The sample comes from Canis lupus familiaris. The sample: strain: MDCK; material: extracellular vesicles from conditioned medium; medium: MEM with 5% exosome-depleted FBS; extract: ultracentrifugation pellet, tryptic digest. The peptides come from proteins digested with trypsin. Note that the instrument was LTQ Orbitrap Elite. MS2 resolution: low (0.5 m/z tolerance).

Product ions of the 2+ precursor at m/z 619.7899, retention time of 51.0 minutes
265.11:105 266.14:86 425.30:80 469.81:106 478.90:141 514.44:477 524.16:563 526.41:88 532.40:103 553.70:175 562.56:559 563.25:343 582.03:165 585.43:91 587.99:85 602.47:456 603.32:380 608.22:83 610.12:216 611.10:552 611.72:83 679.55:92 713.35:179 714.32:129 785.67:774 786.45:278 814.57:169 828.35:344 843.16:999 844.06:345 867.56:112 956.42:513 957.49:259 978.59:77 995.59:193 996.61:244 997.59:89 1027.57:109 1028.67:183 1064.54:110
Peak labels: y9++ 562.56, prec-H2O++ 611.10, y7 956.42, y8++ 514.44, y6 828.35, y7 isotope 957.49, y5 713.35, y7++ 478.90, b9 1064.54, y8 1027.57, b3-H2O 265.11, y4 585.43, b5 526.41, y3 425.30
Peptide: NPAQDQC[Carbamidomethyl]HIR
Estimated confidence: 99%
Modifications: carbamidomethylation on C7 | Calculated monoisotopic mass: 1237.5622 Da | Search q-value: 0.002 | Order not fixed by the main ion series: H8-I9